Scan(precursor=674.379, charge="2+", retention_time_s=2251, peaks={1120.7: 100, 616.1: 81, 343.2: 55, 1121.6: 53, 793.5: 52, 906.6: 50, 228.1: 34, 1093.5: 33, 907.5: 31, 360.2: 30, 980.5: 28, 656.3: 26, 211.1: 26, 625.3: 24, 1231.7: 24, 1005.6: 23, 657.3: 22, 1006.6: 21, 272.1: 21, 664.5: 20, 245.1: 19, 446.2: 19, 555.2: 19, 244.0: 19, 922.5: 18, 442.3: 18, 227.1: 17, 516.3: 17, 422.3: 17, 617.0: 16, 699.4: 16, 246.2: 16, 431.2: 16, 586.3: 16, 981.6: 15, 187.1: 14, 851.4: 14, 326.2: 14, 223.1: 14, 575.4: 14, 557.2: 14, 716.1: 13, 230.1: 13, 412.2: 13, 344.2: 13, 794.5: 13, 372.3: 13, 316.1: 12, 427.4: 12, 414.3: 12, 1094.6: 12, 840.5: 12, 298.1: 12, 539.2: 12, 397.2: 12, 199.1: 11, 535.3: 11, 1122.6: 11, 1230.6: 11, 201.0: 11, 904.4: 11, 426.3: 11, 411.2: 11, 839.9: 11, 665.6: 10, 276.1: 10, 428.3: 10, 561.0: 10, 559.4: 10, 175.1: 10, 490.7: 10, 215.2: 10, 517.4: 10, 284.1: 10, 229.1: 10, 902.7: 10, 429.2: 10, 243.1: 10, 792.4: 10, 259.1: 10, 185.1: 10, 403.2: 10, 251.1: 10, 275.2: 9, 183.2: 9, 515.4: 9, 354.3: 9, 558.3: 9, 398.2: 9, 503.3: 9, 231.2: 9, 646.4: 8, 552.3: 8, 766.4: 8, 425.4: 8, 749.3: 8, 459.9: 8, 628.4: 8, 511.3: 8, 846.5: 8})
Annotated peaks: 211.1 b2-NH3 | 228.1 b2 | 275.2 y2 | 326.2 b3-NH3 | 343.2 b3 | 414.3 a4 | 422.3 y3 | 442.3 b4 | 503.3 y8^2+ | 535.3 y4 | 561.0 y9^2+ | 616.1 y10-H2O^2+ | 664.5 y5 | 793.5 y6 | 794.5 y6 isotope | 906.6 y7 | 907.5 y7 isotope | 1005.6 y8 | 1120.7 y9 | 1121.6 y9 isotope
Possible peptides:
- VQDVIEELFKK [confident, 99%]
Elemental formula: C62H102N14O19
Theoretical neutral mass: 1346.7446 Da
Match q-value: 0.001
Neutral mass: 1346.743 Da
Stretches of unproven order: V1-Q2

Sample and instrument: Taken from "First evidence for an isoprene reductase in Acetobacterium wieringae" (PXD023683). Sample conditions: organism: enrichment culture (Acetobacterium wieringae and Comamonas sp.); material: cells; medium: H2/bicarbonate minimal medium; treatment: no isoprene; time: 10 days. Proteolysis: trypsin. Spectra from Orbitrap Fusion Lumos, fragmentation method HCD. The fragment scans are low resolution (about ±0.5 m/z).